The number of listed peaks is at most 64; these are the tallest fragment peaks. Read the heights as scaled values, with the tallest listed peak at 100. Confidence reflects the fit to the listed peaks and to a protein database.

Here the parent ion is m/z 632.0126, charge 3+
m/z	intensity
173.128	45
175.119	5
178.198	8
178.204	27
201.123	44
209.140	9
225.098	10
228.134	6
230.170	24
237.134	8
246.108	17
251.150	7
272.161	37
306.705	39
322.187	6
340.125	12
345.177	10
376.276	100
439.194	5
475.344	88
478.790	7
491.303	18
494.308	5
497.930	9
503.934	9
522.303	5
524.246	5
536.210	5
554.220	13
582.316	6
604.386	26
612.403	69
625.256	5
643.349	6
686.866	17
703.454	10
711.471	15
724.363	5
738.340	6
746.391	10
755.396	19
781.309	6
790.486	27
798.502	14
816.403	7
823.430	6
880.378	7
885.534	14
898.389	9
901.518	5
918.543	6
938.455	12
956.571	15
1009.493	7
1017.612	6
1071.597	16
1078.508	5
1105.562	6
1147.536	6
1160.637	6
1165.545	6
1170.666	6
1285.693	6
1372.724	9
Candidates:
- TVAIHSDVDASSVHVK[TMT6plex] | 99%
Calculated monoisotopic mass: 1893.0159 Da
Explained intensity: 75%
Cleavages seen: 14 of 15
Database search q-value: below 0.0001
Organism: Mus musculus
Precursor neutral mass: 1893.016 Da
Order not shown by the fragments: T1-V2
Annotation:
173.128  a2
201.123  b2
209.140  internal VH-CO
225.098  internal HS
230.170  cleaved tag
237.134  internal VH
246.108  internal ASS
251.150  internal IH
272.161  b3
306.705  y3(2+)
322.187  internal AIH
340.125  internal HSD
345.177  internal ASSV
376.276  y1
439.194  internal HSDV
475.344  y2
478.790  y7(2+)
494.308  a5
522.303  b5
612.403  y3
643.349  y10(2+)
686.866  y11(2+)
711.471  y4
724.363  b7
746.391  y12-H2O(2+)
755.396  y12(2+)
798.502  y5
823.430  b8
885.534  y6
938.455  b9
956.571  y7
1009.493  b10
1071.597  y8
1078.508  b11-H2O
1165.545  b12-H2O
1170.666  y9
1285.693  y10
1372.724  y11

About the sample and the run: The sample analysed here came from Mus musculus. Recorded for this sample: run type: fraction series; material: liver; genotype: Hlcs floxed; time: 24 h fasted; tmt mix: eGFP-injected control and iCre-injected Hlcs liver knockout; fraction: 21. The digesting enzyme was trypsin. Instrument: Orbitrap Fusion Lumos (fragmentation by HCD).